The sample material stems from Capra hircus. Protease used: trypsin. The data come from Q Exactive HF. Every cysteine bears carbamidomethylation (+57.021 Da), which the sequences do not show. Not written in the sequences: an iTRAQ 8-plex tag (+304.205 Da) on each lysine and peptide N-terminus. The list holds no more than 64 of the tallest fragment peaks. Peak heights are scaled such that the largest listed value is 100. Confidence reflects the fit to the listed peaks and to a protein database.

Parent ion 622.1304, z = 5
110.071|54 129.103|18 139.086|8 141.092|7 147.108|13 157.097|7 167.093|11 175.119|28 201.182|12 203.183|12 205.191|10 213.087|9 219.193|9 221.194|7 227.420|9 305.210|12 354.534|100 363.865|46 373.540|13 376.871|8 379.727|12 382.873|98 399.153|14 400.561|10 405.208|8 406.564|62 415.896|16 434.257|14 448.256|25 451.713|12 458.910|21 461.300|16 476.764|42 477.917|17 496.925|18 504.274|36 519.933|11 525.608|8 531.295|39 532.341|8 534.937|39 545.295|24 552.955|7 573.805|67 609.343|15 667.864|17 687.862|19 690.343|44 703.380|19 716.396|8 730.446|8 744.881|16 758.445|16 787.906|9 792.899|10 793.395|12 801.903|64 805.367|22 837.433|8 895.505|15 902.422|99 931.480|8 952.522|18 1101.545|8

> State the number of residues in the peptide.
24 residues in total.

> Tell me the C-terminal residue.
Arginine, i.e. R.

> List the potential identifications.
RAPEHGHGVEGGNVAKPDADVTER, probability 99%

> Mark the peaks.
110.071  Imm-H
129.103  internal GV-CO
157.097  internal GV
175.119  y1+
213.087  internal PD
305.210  cleaved tag
363.865  b7+++
379.727  b4++
382.873  b8+++
399.153  internal PDAD
405.208  y3+
415.896  b9+++
448.256  b5++
451.713  y8++
458.910  b10+++
476.764  b6++
477.917  b11+++
496.925  b12+++
504.274  y4+
534.937  b13+++
545.295  b7++
573.805  b8++
667.864  y9++
687.862  b10++
690.343  y6+
703.380  y10++
730.446  a4+
744.881  b12++
758.445  b4+
792.899  b13-H2O++
793.395  b13-NH3++
801.903  b13++
805.367  y7+
895.505  b5+
902.422  y8+
931.480  y15++
952.522  b6+

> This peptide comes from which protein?
Hemopexin (A0A8C2RCD5), residues 28 to 51 (not unique: other genes encoding it, 1).

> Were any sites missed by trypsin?
Total missed: 1 (after R1).

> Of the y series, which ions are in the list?
y1, y3, y4, y6, y7, y8, y9, y10 and y15.